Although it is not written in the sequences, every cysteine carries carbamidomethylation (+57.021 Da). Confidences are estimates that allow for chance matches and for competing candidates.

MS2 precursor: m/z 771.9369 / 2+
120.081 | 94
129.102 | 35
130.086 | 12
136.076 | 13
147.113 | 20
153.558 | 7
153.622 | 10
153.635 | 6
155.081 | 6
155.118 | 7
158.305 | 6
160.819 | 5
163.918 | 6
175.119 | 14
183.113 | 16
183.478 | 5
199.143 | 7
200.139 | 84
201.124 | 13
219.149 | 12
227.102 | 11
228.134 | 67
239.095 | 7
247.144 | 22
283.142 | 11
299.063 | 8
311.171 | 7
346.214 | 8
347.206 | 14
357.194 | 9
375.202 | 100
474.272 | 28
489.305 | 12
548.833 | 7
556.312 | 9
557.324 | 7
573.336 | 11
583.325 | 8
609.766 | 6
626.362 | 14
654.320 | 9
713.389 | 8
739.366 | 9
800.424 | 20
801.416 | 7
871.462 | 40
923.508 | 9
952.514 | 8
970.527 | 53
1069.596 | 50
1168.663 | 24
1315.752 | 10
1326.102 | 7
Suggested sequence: NLFVVVASSHGTLAK
Confidence in the match: confident
Elemental formula: C70H115N19O20; Theoretical neutral mass: 1541.8566 Da; Error: +1.7 ppm; Backbone bonds with an ion: 10 of 14; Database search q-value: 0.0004; Order not shown by the fragments: N1-L2, G11-A14
Annotation: 120.081: immonium F | 129.102: y1-H2O | 130.086: y1-NH3 | 147.113: y1 | 199.143: internal-VV | 200.139: a2 | 201.124: y2-NH3 | 219.149: internal-FV-CO | 228.134: b2 | 247.144: internal-FV | 346.214: internal-FVV | 347.206: a3 | 357.194: y7²⁺ | 375.202: b3 | 474.272: b4 | 489.305: y5 | 556.312: b5-NH3 | 573.336: b5 | 626.362: y6 | 713.389: y7 | 800.424: y8 | 871.462: y9 | 952.514: y10-H2O | 970.527: y10 | 1069.596: y11 | 1168.663: y12 | 1315.752: y13

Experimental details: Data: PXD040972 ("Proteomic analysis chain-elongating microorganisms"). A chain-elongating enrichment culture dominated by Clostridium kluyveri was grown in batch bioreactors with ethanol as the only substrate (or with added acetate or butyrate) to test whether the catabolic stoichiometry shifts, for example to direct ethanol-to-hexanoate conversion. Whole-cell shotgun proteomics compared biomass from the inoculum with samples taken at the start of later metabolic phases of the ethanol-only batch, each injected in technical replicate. Sample details: organism: Clostridium kluyveri-dominated enrichment culture; material: cell pellet; medium: mineral medium. The digesting enzyme was trypsin. Tandem mass spectra were obtained on Q Exactive by means of HCD fragmentation.